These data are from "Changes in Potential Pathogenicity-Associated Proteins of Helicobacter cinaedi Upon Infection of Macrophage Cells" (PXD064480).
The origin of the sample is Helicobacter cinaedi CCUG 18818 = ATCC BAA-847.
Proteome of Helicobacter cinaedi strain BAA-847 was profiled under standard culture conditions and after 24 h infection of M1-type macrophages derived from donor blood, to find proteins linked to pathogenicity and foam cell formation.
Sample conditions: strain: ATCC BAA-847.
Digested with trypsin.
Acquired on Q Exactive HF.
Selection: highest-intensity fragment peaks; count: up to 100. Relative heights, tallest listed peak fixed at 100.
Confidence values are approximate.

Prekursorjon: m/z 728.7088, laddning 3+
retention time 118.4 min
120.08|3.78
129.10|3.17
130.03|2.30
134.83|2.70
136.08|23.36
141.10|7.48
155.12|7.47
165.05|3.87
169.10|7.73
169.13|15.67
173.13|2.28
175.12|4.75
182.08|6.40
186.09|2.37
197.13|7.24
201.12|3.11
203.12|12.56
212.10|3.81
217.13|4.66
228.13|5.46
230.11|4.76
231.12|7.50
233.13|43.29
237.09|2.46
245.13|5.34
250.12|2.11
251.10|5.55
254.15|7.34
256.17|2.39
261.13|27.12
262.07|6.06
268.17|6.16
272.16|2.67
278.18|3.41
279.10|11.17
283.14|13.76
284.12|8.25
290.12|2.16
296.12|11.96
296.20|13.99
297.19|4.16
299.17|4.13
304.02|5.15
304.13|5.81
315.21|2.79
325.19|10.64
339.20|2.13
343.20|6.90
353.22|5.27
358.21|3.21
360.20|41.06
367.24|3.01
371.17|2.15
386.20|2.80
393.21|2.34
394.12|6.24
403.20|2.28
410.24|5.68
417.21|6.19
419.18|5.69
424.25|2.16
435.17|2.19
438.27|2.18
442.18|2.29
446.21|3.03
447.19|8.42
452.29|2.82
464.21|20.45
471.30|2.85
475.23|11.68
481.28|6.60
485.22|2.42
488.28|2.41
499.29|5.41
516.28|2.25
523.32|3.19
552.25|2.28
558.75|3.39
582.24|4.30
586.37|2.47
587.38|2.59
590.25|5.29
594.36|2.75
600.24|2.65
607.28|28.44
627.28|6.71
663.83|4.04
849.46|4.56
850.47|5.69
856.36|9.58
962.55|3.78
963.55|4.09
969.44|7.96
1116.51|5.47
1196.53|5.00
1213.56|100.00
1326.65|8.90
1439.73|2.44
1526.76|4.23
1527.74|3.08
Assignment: M[Oxidation]LVGVAASLIPFLEHDDANR (99%)
Elemental formula: C96H154N26O30S
Matched intensity: 56%
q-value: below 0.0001
Protein match: Multifunctional fusion protein (rpoB, A0ABN0B7Z4)
Position in protein: 674-693
Precursor neutral mass: 2183.105 Da
Stretches of unproven order: M1-L2, E14-H15, D17-N19
Identified fragments:
120.08 F immonium
173.13 int SL-28
175.12 y1
186.09 int AN
197.13 b2-64
201.12 int SL
212.10 int AAS-18
217.13 int PF-28
228.13 int GVA
230.11 int AAS
233.13 a2
245.13 int PF
254.15 int ASL-18
256.17 int VGV
261.13 b2
272.16 int ASL
296.20 b3-64
299.17 int GVAA
343.20 int AASL
353.22 b4-64
358.21 int IPF
360.20 b3
417.21 b4
452.29 b5-64
471.30 int LIPF
475.23 y4
485.22 y8^2
516.28 b5
523.32 b6-64
558.75 y9^2
590.25 y5
594.36 b7-64
607.28 y10^2
663.83 y11^2
856.36 y7
969.44 y8
1116.51 y9
1196.53 y10-17
1213.56 y10
1326.65 y11
1439.73 y12
1526.76 y13